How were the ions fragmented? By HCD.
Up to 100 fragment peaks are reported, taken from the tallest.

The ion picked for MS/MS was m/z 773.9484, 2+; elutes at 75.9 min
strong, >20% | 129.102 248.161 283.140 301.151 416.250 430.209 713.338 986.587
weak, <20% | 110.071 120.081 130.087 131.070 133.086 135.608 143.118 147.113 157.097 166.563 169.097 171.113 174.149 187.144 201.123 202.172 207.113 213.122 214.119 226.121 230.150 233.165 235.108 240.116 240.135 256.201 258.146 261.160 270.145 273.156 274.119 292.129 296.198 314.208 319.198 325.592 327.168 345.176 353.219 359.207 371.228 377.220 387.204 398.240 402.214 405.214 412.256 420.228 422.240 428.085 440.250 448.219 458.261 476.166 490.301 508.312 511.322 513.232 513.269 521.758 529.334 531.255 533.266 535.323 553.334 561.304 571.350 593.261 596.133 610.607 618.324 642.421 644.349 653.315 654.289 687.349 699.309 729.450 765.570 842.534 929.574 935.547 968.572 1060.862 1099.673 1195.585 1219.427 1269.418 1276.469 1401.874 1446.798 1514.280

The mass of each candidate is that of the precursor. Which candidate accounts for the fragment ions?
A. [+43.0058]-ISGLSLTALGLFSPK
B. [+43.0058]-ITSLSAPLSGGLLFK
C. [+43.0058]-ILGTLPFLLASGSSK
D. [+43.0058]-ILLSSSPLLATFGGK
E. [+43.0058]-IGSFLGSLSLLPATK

The answer is E. Ion types: b and y; matched: 3 for A, 5 for B, 2 for C, 4 for D and 17 for E.

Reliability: almost certain
Peak assignments: 120.081 imm(F); 129.102 a1; 130.087 y1-NH3; 143.118 internal LG-CO; 147.113 y1; 157.097 b1; 169.097 internal PA; 171.113 internal LG; 201.123 internal SL; 207.113 internal SF-CO; 214.119 b2; 230.150 y2-H2O; 233.165 internal FL-CO; 235.108 internal SF; 240.135 internal LGS-H2O; 248.161 y2; 258.146 internal LGS; 261.160 internal FL; 270.145 internal PAT; 273.156 a3; 274.119 internal GSF-H2O; 283.140 b3-H2O; 292.129 internal GSF; 296.198 internal LSL-H2O; 301.151 b3; 314.208 internal LSL; 319.198 y3; 345.176 internal GSLS; 371.228 internal LGSL; 398.240 y4-H2O; 405.214 internal GSFL; 416.250 y4; 430.209 b4-H2O; 448.219 b4; 511.322 y5-H2O; 529.334 y5; 561.304 b5; 618.324 b6; 642.421 y6; 687.349 b7-H2O; 729.450 y7; 842.534 y8; 929.574 y9; 968.572 y10-H2O; 986.587 y10; 1099.673 y11